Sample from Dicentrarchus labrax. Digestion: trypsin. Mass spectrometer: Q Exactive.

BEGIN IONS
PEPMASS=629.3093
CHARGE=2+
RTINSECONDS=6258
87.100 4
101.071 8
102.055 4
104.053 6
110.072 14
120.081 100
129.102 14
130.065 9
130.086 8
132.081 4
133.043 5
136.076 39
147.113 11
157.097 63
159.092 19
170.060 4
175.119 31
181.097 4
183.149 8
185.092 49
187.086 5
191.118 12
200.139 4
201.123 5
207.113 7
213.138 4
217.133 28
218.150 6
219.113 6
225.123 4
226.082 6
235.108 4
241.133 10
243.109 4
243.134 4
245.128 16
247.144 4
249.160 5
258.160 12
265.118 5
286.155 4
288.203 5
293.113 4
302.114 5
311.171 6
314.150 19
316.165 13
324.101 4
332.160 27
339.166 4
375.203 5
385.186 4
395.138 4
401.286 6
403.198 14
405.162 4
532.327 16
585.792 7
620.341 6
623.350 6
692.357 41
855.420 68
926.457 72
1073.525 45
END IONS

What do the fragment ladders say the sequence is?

The precursor appears at m/z 629.3093 with charge 2+; its neutral mass is 1256.604 Da.

y-ion ladder, read starting at the C-terminus, from H2O plus a proton (19.018):
y1 175.119: +156.101 = R
y2 288.203: +113.084 = L/I
y3 401.286: +113.083 = L/I
y4 532.327: +131.041 = M
y5 692.357: +160.030 = C(+57.02)
y6 855.420: +163.063 = Y
y7 926.457: +71.037 = A
y8 1073.525: +147.068 = F
End of the y ladder to MH+: 184.09 = a gap that fits P + S (order open)

Here is the b series, read from the N-terminus and starting from a proton (1.007):
b2 185.092: +184.085 = a gap that fits P + S (order open)
b3 332.160: +147.068 = F
b4 403.198: +71.038 = A

These steps get as far as <184.085>FAYC(cam)MLLR, leaving the gaps open. Read L as L or I.

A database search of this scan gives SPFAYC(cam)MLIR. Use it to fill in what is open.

SP weighs 184.085, for the gap of 184.085.
The whole peptide comes to 1256.605 Da, against 1256.604 measured.

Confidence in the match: 0.99
Fragment matches: 120.08 (imm(F)), 926.46 (y7), 855.42 (y6), 157.10 (a2), 185.09 (b2), 1073.53 (y8), 692.36 (y5), 136.08 (imm(Y)), 175.12 (y1), 217.13 (int PF-CO), 332.16 (b3), 314.15 (b3-H2O), 245.13 (int PF), 532.33 (y4), 403.20 (b4), 316.17 (int PFA), 191.12 (int FA-CO), 585.79 (y9^2), 207.11 (int AY-CO), 401.29 (y3), 104.05 (imm(M)), 219.11 (int FA), 288.20 (y2), 133.04 (imm(C(cam))), 375.20 (a4), 405.16 (int C(cam)ML), 395.14 (int AYC(cam)), 324.10 (int YC(cam)), 235.11 (int AY), 385.19 (b4-H2O)